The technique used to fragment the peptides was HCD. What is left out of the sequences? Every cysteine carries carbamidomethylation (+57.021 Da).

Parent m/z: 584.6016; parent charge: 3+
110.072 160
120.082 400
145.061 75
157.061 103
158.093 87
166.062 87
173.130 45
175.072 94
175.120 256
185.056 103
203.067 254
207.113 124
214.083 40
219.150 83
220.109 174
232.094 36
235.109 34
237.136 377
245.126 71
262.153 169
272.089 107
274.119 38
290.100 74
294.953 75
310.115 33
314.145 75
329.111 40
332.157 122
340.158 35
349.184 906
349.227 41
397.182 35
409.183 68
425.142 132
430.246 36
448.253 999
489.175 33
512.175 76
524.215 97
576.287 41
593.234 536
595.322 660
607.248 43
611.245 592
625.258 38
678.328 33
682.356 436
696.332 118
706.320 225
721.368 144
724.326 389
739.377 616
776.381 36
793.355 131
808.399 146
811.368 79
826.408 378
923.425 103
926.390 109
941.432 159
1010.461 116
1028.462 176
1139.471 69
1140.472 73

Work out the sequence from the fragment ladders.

Precursor (3+) at m/z 584.6016: neutral mass 1750.783 Da.

y ladder (C-terminus first), start = water + proton (19.018):
y1 175.120: +156.102 = R
y2 262.153: +87.033 = S
y3 349.184: +87.031 = S
y4 448.253: +99.069 = V
y5 595.322: +147.069 = F
y6 682.356: +87.034 = S
y7 739.377: +57.021 = G
y8 826.408: +87.031 = S
y9 941.432: +115.024 = D
y10 1028.462: +87.030 = S
End of the y ladder to MH+: 723.33 = a gap of unknown composition

b ladder as read from the N-terminus, with a proton (1.007) as the base:
b2 237.136: +236.129 = perhaps H + V (order unknown)
b4 409.183: +172.047 = perhaps D + G (order unknown)
b5 524.215: +115.032 = D
b6 611.245: +87.030 = S
b7 724.326: +113.081 = L/I
b8 811.368: +87.042 = S
b9 926.390: +115.022 = D

The steps fix [236.129 Da][172.047 Da]DSLSDSGSFVSSR, where a mass stands for residues that they leave open. L stands for leucine or isoleucine, which have the same mass.

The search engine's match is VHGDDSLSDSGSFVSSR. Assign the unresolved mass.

VH accounts for the 236.129 gap (calc. 236.127).
GD accounts for the 172.047 gap (calc. 172.048).
Its calculated mass is 1750.776 Da, and the precursor gives 1750.783.

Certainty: 0.99
Identified fragments:
175.120 → y1
262.153 → y2
349.184 → y3
448.253 → y4
595.322 → y5
682.356 → y6
739.377 → y7
826.408 → y8
941.432 → y9
1028.462 → y10
237.136 → b2
409.183 → b4
524.215 → b5
611.245 → b6
724.326 → b7
811.368 → b8
926.390 → b9
158.093 → y1-NH3
245.126 → y2-NH3
332.157 → y3-NH3
430.246 → y4-H2O
721.368 → y7-H2O
808.399 → y8-H2O
923.425 → y9-H2O
1010.461 → y10-H2O
593.234 → b6-H2O
706.320 → b7-H2O
793.355 → b8-H2O
397.182 → b8-H2O++
1139.471 → b12-H2O
696.332 → a7
145.061 → int(SG)
157.061 → int(SS-H2O)
175.072 → int(SS)
185.056 → int(DS-H2O)
203.067 → int(DS)
207.113 → int(SF-CO)
214.083 → int(SGS-H2O)
232.094 → int(SGS)
235.109 → int(SF)
272.089 → int(SDS-H2O)
290.100 → int(SDS)
310.115 → int(HGD)
425.142 → int(HGDD)
110.072 → imm(H)
120.082 → imm(F)
1140.472 → b12-H2O iso1